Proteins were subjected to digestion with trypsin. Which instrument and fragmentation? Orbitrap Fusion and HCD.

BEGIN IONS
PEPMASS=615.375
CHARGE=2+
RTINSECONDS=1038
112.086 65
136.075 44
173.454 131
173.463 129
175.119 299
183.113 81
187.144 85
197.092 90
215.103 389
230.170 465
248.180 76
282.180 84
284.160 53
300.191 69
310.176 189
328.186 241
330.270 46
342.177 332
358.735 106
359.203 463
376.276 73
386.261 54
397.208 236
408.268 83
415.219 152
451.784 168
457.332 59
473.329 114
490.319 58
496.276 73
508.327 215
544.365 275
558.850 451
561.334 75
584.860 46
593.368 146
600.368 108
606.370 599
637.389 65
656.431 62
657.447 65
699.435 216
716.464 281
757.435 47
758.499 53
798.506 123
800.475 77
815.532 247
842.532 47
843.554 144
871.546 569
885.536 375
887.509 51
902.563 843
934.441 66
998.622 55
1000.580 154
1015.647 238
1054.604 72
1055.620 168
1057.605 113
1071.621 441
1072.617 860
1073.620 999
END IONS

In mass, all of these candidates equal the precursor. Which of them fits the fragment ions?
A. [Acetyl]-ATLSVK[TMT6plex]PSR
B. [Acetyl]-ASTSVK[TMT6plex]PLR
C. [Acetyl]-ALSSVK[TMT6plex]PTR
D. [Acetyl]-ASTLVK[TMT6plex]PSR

Answer: A
Matching b and y ions: 16 for A, 3 for B, 3 for C and 10 for D.

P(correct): 99%
Matched peaks:
112.086 → imm. R-NH3
175.119 → y1
197.092 → b2-H2O
215.103 → b2
230.170 → tag ion
300.191 → a3
310.176 → b3-H2O
328.186 → b3
342.177 → y3-NH3
358.735 → y4²⁺
359.203 → y3
397.208 → b4-H2O
408.268 → y5²⁺
415.219 → b4
451.784 → y6²⁺
457.332 → internal-VK[TMT6plex]
496.276 → b5-H2O
508.327 → y7²⁺
544.365 → internal-SVK[TMT6plex]
558.850 → y8²⁺
606.370 → parent-H2O²⁺
657.447 → internal-LSVK[TMT6plex]
699.435 → y4-NH3
716.464 → y4
798.506 → y5-NH3
815.532 → y5
843.554 → a6
871.546 → b6
885.536 → y6-NH3
902.563 → y6
998.622 → y7-NH3
1015.647 → y7
1055.620 → b8